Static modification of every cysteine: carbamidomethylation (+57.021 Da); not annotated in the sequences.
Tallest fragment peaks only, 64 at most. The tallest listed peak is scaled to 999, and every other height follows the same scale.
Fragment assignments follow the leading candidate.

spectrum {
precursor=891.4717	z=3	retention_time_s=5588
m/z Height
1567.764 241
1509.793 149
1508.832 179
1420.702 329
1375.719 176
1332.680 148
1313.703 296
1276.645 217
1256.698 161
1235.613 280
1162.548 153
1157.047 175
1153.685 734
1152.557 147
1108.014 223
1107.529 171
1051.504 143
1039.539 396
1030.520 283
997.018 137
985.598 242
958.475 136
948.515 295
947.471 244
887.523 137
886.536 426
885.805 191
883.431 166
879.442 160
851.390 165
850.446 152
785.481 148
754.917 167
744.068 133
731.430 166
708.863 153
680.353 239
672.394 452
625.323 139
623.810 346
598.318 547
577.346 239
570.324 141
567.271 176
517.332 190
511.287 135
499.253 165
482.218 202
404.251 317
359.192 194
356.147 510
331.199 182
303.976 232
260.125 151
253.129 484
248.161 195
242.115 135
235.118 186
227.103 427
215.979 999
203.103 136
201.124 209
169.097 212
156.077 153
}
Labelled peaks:
947.471 → y9
1256.698 → y12
1313.703 → y13
482.218 → b8^2
567.271 → b10^2
623.810 → b11^2
680.353 → b12^2
708.863 → b13^2
885.805 → p-NH3^3
Candidates, best first:
* QRGPEEEHLGILGPVISAEVGDTIR | 90%
Mods: none; Elemental formula: C115H190N34O39; Precursor error: +0.1 ppm; Bond coverage: 6 of 24; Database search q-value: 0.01; Taxon: Bos taurus; Precursor neutral mass: 2671.393 Da; Residues the ladder does not order: Q1-H8, L9-G10, P14-I16, S17-R25

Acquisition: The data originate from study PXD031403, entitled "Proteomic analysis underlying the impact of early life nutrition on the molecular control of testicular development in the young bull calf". The sample originates from Bos taurus. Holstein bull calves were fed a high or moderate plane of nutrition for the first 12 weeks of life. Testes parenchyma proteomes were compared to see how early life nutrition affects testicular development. Recorded for this sample: material: testes parenchyma. Proteins were proteolysed with trypsin. Mass spectrometer Q Exactive, fragmentation HCD.